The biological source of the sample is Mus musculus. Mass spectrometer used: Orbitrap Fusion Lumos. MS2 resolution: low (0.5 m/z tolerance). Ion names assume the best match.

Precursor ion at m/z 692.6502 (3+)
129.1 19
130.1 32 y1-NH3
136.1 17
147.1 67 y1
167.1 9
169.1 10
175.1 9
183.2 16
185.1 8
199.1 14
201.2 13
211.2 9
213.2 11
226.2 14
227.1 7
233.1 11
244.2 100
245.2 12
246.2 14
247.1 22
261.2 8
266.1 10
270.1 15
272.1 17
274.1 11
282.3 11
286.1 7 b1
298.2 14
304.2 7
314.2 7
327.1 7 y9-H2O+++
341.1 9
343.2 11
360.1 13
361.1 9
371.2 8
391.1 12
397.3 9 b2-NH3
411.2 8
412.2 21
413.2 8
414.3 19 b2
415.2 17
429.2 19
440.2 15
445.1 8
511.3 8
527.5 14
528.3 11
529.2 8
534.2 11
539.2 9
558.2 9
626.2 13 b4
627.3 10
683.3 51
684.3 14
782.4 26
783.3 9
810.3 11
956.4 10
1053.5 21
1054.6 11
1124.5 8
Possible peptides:
#1 [+42.0106]-Y[+79.9663]KIVAIS[+79.9663]CAADVLKAT[+79.9663]K, probability 0.90
Chemical formula: C83H145N20O33P3S | Mass error: +3.4 ppm | Intensity explained: 16% | Protein's organism: Mus musculus | Order not shown by the fragments: I3-V4, A5-T16